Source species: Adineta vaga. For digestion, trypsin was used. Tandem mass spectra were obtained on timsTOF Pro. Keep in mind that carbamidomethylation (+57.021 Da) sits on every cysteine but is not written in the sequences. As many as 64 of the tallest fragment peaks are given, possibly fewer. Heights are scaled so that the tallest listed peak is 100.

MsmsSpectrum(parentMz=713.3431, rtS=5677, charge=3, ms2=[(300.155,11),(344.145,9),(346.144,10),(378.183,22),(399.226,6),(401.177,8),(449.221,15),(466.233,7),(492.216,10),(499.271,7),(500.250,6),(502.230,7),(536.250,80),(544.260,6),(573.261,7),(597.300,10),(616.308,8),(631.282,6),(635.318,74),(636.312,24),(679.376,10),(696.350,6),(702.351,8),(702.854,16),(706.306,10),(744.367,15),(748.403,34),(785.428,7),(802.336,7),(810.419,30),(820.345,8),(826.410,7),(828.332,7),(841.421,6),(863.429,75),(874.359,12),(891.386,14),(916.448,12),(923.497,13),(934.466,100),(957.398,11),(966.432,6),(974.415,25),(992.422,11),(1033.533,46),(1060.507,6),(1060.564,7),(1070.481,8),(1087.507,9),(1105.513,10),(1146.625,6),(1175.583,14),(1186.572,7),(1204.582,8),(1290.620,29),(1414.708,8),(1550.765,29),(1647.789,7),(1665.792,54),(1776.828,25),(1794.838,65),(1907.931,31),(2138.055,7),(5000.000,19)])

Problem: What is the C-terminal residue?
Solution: Lysine, written K.

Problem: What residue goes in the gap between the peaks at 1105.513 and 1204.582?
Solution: For a gap of 99.069, the match is valine (V), with residue mass 99.068.

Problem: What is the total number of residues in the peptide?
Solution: Residue count: 20.

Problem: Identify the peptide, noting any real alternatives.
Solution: DDLFNTNATIVADLVSACAK, very likely

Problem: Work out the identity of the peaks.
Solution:
300.155 → int(ADL)
344.145 → b3
378.183 → y3
399.226 → int(IVAD)
401.177 → int(NTNA)
449.221 → y4
536.250 → y5
635.318 → y6
706.306 → b6
748.403 → y7
802.336 → b7-H2O
820.345 → b7
863.429 → y8
874.359 → b8-NH3
891.386 → b8
916.448 → y9-H2O
934.466 → y9
974.415 → b9-H2O
992.422 → b9
1033.533 → y10
1087.507 → b10-H2O
1105.513 → b10
1146.625 → y11
1186.572 → b11-H2O
1204.582 → b11
2138.055 → precursor

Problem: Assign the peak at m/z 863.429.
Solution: m/z 863.429 represents y8, namely the last 8 residues (DLVSACAK), charge 1+.

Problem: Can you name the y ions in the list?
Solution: y3, y4, y5, y6, y7, y8, y9, y10 and y11.